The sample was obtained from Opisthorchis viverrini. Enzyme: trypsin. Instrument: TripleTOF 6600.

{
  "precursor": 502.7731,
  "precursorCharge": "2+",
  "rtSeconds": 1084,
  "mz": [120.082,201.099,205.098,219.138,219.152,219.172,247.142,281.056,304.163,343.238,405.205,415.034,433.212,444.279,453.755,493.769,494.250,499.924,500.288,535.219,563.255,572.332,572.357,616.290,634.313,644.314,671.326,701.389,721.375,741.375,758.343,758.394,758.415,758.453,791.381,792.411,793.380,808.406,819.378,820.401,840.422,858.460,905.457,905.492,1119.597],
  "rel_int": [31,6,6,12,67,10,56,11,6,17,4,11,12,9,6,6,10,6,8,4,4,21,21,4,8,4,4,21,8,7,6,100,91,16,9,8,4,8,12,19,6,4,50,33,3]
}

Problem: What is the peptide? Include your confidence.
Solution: VFGEAGTPVK
Conf.: confident

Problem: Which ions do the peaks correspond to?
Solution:
ion	m/z
y3 +PVK	343.238
y4 +T	444.279
y6 +AG	572.332
y7 +E	701.389
y8 +G	758.394
y9 +F	905.457
b2 +VF	247.142
b3 +G	304.163
b4 +E	433.212
b9	858.460
b7-H2O	644.314
b8-H2O	741.375
b9-H2O	840.422
a2	219.152
a4	405.205
parent-H2O^2	493.769
parent-NH3^2	494.250
int FG	205.098
imm. F	120.082

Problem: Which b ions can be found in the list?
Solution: b2, b3, b4 and b9.

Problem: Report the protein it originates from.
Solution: C2 domain-containing protein (T265_03596, A0A074ZR69), residues 1062 to 1071; it is shared, with other genes numbering 1.